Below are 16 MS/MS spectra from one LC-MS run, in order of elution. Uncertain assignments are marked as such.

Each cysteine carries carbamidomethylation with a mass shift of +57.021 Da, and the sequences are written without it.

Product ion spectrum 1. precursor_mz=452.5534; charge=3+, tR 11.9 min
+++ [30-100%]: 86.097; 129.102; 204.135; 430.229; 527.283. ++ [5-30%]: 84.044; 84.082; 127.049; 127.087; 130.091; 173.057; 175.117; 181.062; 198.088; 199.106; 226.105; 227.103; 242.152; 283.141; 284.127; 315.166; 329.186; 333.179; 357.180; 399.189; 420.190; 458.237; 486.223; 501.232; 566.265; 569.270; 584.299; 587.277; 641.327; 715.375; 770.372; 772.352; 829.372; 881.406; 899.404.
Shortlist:
* GDGVKEEGGPPEGK [confident, 99%]
Fragment matches:
84.044 Imm-E-H2O
84.082 Imm-K-NH3
129.102 y1-H2O
173.057 b2
204.135 y2
227.103 internal-PE
284.127 internal-PEG
315.166 y3-H2O
333.179 y3
430.229 y4
527.283 y5
584.299 y6
641.327 y7
770.372 y8
772.352 b8
829.372 b9
881.406 y9-H2O
899.404 y9

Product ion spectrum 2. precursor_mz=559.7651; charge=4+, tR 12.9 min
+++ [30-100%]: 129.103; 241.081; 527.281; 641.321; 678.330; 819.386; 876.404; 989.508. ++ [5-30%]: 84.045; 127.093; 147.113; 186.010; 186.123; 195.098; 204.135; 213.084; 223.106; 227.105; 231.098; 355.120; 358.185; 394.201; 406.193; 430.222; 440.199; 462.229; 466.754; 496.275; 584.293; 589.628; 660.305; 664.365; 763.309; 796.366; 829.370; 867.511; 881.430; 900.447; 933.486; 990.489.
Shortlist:
* EEGGPPEGKGDGVKEEGGPPEGK [fairly confident, 90%]
Fragment matches:
84.045 Imm-E-H2O
129.103 y1-H2O
147.113 y1
186.123 y2-H2O
204.135 y2
231.098 a2
241.081 b2-H2O
355.120 b4-H2O
430.222 y4
527.281 y5
584.293 y6
589.628 y18^3
641.321 y7
660.305 b14-H2O^2
678.330 y14^2

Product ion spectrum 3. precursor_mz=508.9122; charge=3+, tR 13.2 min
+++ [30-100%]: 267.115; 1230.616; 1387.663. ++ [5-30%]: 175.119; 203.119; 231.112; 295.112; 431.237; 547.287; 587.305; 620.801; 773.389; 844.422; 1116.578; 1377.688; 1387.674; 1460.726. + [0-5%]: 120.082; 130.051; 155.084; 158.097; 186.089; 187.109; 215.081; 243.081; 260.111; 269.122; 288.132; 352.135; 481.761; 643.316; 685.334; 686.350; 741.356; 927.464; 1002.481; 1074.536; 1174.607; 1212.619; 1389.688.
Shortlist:
* M(+15.99)FGGPGTASRPSSTR [confident, 99%]
Fragment matches:
120.082 Imm-F
155.084 internal-GP
175.119 y1
231.112 b2-CH4SO
267.115 a2
295.112 b2
352.135 b3
431.237 y8^2
481.761 y9^2
547.287 y5
587.305 y12^2
686.350 y6-NH3
773.389 y7-NH3
844.422 y8-NH3
1002.481 y10-NH3
1116.578 y11
1212.619 y13-H2O
1230.616 y13
1377.688 y14

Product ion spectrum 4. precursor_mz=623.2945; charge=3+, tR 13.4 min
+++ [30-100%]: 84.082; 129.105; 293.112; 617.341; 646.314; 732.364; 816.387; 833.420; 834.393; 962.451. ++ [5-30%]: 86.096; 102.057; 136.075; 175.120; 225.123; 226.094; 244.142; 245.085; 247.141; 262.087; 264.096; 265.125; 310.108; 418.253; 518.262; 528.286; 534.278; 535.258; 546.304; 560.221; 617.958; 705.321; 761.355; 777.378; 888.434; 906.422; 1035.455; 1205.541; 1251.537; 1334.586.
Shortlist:
* KYELENEETDAERNK [confident, 99%]
Fragment matches:
84.082 Imm-K-NH3
86.096 Imm-L/I
136.075 Imm-Y
293.112 internal-YE
528.286 y4-H2O
546.304 y4
617.341 y5
646.314 b5-NH3
732.364 y6
777.378 b6
816.387 y7-NH3
833.420 y7
906.422 b7
962.451 y8
1035.455 b8
1205.541 y10
1251.537 b10
1334.586 y11

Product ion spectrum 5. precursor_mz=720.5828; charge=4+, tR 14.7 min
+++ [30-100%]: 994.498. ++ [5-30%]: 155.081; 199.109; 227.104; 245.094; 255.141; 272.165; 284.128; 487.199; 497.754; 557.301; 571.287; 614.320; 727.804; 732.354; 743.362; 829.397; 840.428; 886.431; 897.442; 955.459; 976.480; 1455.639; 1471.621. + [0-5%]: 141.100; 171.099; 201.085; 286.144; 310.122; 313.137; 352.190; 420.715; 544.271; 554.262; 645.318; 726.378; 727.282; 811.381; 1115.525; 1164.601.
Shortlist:
* QDDQKEEGARGPCPM(+15.99)VAPGPEGPSTPR [fairly confident, 90%]
Fragment matches:
155.081 internal-GP
199.109 internal-TP
227.104 internal-PE
245.094 internal-PM(+15.99)
255.141 y2-NH3
420.715 y8^2
497.754 y10^2
557.301 y5
614.320 y6
727.282 b6-NH3
727.804 b13-NH3^2
743.362 y7
840.428 y8
897.442 y9
976.480 y10-H2O
994.498 y10
1164.601 y12
1471.621 b13

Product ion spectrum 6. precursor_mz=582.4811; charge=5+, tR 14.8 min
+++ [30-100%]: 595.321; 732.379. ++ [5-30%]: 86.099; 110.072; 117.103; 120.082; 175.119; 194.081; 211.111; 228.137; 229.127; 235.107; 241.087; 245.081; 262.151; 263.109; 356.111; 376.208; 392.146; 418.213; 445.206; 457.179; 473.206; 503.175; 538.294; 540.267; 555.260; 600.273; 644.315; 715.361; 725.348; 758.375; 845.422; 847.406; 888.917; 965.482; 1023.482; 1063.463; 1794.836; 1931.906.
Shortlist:
* VQEDFVEIHGKHNERQDDHGYISR [fairly confident, 90%]
Fragment matches:
110.072 Imm-H
120.082 Imm-F
175.119 y1
211.111 b2-NH3
228.137 b2
262.151 y2
392.146 internal-EDF
473.206 y8-NH3^2
538.294 y4
540.267 b9-H2O^2
595.321 y5
732.379 y6
758.375 b13-H2O^2
847.406 y7
1794.836 y15-NH3

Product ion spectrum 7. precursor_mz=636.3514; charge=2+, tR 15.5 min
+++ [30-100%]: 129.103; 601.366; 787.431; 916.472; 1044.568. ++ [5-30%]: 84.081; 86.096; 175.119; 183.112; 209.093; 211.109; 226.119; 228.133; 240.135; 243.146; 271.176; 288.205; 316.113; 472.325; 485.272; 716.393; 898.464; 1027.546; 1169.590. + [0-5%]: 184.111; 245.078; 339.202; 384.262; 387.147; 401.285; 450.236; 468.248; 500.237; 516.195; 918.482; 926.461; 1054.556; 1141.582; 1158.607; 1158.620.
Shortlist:
* LNKEADEALLR [confident, 99%]
Fragment matches:
84.081 Imm-K-NH3
86.096 Imm-L/I
175.119 y1
211.109 b2-NH3
228.133 b2
243.146 internal-NK
245.078 internal-DE
271.176 y2-NH3
288.205 y2
316.113 internal-EAD
339.202 b3-NH3
384.262 y3-NH3
401.285 y3
468.248 b4-NH3
472.325 y4
485.272 b4
601.366 y5
716.393 y6
787.431 y7
898.464 y8-H2O
916.472 y8
1027.546 y9-NH3
1044.568 y9
1141.582 y10-NH3
1158.607 y10

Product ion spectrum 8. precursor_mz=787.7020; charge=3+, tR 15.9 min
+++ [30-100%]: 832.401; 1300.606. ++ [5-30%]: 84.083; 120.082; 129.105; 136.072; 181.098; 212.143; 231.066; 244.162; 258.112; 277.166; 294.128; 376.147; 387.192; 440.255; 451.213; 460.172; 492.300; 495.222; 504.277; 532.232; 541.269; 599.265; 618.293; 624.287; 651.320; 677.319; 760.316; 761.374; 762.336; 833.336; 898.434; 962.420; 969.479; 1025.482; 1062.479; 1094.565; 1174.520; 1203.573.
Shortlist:
* KM(+15.99)EVIDDDVPSFHAHGYQEK [fairly confident, 90%]
Fragment matches:
120.082 Imm-F
129.105 y1-H2O
212.143 b2-CH4SO
387.192 y3-NH3
440.255 b4-CH4SO
624.287 y5
677.319 internal-PSFHAH
761.374 y6
832.401 y7
962.420 b8
969.479 y8
1203.573 y10
1300.606 y11

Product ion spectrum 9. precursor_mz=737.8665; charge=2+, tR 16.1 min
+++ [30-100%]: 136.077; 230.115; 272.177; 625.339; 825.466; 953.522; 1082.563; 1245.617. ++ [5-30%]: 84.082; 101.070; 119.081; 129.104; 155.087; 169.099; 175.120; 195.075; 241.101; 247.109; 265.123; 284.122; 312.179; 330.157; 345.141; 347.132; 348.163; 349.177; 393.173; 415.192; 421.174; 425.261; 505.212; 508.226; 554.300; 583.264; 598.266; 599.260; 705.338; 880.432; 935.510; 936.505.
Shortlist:
* TQYEQSLAELHR [confident, 99%]
Fragment matches:
101.070 Imm-Q
136.077 Imm-Y
175.120 y1
230.115 b2
312.179 y2
345.141 internal-EQS
393.173 b3
421.174 internal-QYE
425.261 y3
554.300 y4
625.339 y5
825.466 y7
935.510 y8-H2O
936.505 y8-NH3
953.522 y8
1082.563 y9
1245.617 y10

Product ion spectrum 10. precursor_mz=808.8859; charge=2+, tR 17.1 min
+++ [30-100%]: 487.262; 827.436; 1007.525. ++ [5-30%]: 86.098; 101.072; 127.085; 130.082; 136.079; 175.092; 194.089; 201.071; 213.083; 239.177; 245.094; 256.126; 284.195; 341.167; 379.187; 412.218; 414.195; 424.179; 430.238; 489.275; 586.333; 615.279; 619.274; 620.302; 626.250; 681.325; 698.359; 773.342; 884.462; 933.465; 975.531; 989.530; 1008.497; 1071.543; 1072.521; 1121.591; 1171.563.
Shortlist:
* MAQTNPM(+15.99)PGSVGPWK [tentative, 55%]
* M(+15.99)AQTNPMPGSVGPWK [doubtful, 30%]
The fragments leave the site open.
Fragment matches (best match):
175.092 a2
430.238 y3
487.262 y4
586.333 y5
626.250 b6-NH3
827.436 y8
1007.525 y10-CH4SO

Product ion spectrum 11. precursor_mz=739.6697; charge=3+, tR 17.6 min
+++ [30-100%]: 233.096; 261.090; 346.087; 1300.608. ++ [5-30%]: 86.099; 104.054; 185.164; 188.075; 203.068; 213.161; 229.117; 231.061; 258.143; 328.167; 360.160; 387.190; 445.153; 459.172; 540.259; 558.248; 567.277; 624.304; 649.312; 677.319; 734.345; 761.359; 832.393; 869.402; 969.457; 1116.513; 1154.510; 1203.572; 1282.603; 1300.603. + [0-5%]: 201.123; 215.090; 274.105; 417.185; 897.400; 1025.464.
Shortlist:
* MEVIDDDVPSFHAHGYQEK [confident, 99%]
Fragment matches:
86.099 Imm-L/I
104.054 Imm-M
185.164 internal-VI-CO
201.123 internal-EV-CO
203.068 internal-DD-CO
213.161 internal-VI
229.117 internal-EV
231.061 internal-DD
233.096 a2
258.143 y2-H2O
261.090 b2
346.087 internal-DDD
360.160 b3
387.190 y3-NH3
445.153 internal-DDDV
459.172 internal-IDDD
540.259 internal-PSFHA
567.277 y4
624.304 y5
677.319 internal-PSFHAH
761.359 y6
832.393 y7
969.457 y8
1116.513 y9
1203.572 y10
1282.603 y11-H2O
1300.608 y11

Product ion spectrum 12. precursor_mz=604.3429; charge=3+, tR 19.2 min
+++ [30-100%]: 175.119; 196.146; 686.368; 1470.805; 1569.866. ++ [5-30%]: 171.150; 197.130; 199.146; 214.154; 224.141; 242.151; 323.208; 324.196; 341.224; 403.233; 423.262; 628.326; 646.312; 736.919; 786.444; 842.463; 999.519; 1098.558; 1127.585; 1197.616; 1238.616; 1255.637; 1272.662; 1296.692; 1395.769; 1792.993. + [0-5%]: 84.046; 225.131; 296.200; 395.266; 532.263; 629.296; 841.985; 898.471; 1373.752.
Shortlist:
* QLVVVQQTLRNELDR [confident, 99%]
Fragment matches:
175.119 y1
214.154 a2
224.141 b2-H2O
242.151 b2
323.208 b3-H2O
324.196 b3-NH3
341.224 b3
403.233 y3
423.262 b4-NH3
532.263 y4
628.326 y10-NH3^2
629.296 y5-NH3
646.312 y5
686.368 y11^2
841.985 y14^2
898.471 y7-NH3
999.519 y8-NH3
1127.585 y9-NH3
1255.637 y10-NH3
1272.662 y10
1470.805 y12
1569.866 y13

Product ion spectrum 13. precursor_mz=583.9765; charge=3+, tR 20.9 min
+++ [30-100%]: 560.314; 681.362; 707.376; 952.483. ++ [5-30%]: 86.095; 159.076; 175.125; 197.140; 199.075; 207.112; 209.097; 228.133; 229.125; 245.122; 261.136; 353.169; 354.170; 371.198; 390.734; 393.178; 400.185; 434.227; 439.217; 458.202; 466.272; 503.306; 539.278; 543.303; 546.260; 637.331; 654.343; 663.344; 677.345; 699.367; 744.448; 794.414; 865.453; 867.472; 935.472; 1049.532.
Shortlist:
* QIEINTVSASFGGLASR [fairly confident, 90%]
Fragment matches:
86.095 Imm-L/I
159.076 internal-SA
228.133 internal-IN
245.122 y2-NH3
354.170 b3-NH3
393.178 internal-SASF
560.314 y6
681.362 b6-H2O
699.367 b6
707.376 y7
794.414 y8
865.453 y9
952.483 y10

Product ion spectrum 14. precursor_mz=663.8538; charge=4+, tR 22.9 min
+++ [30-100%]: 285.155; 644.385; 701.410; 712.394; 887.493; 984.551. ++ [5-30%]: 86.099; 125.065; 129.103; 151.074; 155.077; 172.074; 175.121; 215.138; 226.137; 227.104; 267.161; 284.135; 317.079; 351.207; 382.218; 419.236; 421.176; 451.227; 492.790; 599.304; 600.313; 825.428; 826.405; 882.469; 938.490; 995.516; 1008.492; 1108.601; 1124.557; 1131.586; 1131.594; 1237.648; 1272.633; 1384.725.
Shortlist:
* NGLLVIRDDPEGLEFPWGPKPFR [fairly confident, 90%]
Fragment matches:
86.099 Imm-L/I
172.074 b2
175.121 y1
227.104 internal-PE
285.155 b3
351.207 y6^2
419.236 y3
644.385 y5
701.410 y6
826.405 b15-NH3^2
887.493 y7
984.551 y8
1131.594 y9

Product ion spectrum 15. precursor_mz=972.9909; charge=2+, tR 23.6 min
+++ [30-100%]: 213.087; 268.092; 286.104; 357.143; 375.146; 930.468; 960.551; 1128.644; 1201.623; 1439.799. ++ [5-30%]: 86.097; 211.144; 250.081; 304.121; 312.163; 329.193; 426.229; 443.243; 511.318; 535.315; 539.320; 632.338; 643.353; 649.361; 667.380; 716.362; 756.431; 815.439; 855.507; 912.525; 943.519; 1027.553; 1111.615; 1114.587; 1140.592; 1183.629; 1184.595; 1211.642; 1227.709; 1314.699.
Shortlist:
* (+42.01)-SSSAMPDVPAPLTNLQFK [fairly confident, 90%]
Fragment matches:
86.097 Imm-L/I
211.144 internal-PL
213.087 internal-PD
286.104 b3-H2O
357.143 b4-H2O
375.146 b4
535.315 y4
539.320 internal-PLTNL
632.338 y5-NH3
649.361 y5
667.380 internal-PLTNLQ
943.519 y8-NH3
960.551 y8
1111.615 y10-NH3
1128.644 y10
1227.709 y11
1439.799 y13

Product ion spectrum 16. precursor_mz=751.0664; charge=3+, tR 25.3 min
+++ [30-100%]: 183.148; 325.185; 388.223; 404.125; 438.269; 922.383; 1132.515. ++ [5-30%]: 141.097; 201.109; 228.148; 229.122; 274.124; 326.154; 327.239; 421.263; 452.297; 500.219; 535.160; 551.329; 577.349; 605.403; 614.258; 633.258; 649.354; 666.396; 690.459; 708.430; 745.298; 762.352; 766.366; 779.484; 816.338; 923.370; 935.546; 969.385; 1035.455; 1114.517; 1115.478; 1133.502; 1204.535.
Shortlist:
* LDLPINIVGLAPLCENMPSGK [fairly confident, 90%]
Fragment matches:
229.122 b2
388.223 y4
404.125 internal-CEN
500.219 internal-PLCE
649.354 b6-NH3
666.396 b6
762.352 y7
779.484 b7
922.383 y8
935.546 b9
1035.455 y9
1114.517 y10-H2O
1115.478 y10-NH3
1132.515 y10

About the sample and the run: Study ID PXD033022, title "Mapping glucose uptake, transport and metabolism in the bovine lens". The origin of the sample is Bos taurus. Digestion was done with trypsin. Acquired on TripleTOF 5600.